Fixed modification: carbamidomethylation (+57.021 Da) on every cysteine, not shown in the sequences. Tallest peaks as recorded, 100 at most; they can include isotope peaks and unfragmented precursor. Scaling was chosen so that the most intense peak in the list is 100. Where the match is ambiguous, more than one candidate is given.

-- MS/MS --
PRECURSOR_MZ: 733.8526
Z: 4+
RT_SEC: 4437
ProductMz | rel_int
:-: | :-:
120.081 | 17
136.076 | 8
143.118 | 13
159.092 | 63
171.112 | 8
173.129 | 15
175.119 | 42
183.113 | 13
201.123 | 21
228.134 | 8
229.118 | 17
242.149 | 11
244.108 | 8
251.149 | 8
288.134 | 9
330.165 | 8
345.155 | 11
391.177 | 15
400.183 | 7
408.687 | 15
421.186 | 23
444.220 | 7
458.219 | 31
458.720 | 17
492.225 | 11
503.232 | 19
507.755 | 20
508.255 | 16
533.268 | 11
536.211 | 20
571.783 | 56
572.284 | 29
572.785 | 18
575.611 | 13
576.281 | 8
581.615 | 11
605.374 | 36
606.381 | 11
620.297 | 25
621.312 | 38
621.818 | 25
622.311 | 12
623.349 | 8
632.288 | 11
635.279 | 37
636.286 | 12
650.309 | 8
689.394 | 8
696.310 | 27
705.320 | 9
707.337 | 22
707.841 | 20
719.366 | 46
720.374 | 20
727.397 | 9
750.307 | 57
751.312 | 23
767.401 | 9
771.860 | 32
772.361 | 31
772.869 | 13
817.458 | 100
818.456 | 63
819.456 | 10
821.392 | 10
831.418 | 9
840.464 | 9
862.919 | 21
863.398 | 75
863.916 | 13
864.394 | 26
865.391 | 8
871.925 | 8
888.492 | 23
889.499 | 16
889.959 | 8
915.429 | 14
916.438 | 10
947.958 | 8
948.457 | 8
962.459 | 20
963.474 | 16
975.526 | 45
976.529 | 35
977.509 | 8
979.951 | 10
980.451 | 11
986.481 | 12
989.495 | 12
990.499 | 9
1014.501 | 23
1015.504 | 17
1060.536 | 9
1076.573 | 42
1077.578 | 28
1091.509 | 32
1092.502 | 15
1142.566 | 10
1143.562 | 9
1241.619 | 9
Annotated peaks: 175.119 y1, 421.186 y3, 536.211 y4, 635.279 y5, 750.307 y6, 863.398 y7, 962.459 y8, 1091.509 y9, 251.149 b2, 503.232 b4, 408.687 b7^2, 915.429 b8, 458.219 b8^2, 1014.501 b9, 507.755 b9^2, 1142.566 b10, 571.783 b10^2, 1241.619 b11, 621.312 b11^2, 707.337 b13^2, 771.860 b14^2, 821.392 b15^2, 871.925 b16^2, 581.615 b16^3, 862.919 b16-H2O^2, 173.129 internal VT-CO, 183.113 internal VT-H2O, 201.123 internal VT, 228.134 internal VQ, 229.118 internal ID, 330.165 internal EVT, 400.183 internal QVGD, 458.720 b8^2 M+1, 508.255 b9^2 M+1, 572.284 b10^2 M+1, 572.785 b10^2 M+2, 621.818 b11^2 M+1, 622.311 b11^2 M+2, 636.286 y5 M+1, 707.841 b13^2 M+1, 751.312 y6 M+1, 772.361 b14^2 M+1, 772.869 b14^2 M+2, 864.394 y7 M+1, 865.391 y7 M+2, 916.438 b8 M+1, 963.474 y8 M+1, 1015.504 b9 M+1, 1092.502 y9 M+1, 1143.562 b10 M+1
Hits:
1. HIDHPSEVVQVGDEVTVEVLDVDMDR | 99%
Mods: none; Calculated monoisotopic mass: 2931.3920 Da; Precursor error: -3.7 ppm; Explained intensity: 53%; Bond coverage: 19 of 25; Neutral mass: 2931.381 Da; Order not shown by the fragments: H1-I2, D3-H4, P5-E7, G12-D13, M24-D25

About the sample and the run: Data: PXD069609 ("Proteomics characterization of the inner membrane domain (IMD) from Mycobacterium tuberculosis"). Sample organism: Mycobacterium tuberculosis TBR27. Recorded for this sample: material: inner membrane domain fraction; medium: Middlebrook 7H9 with OADC. Digested with trypsin. Data were collected on Q Exactive.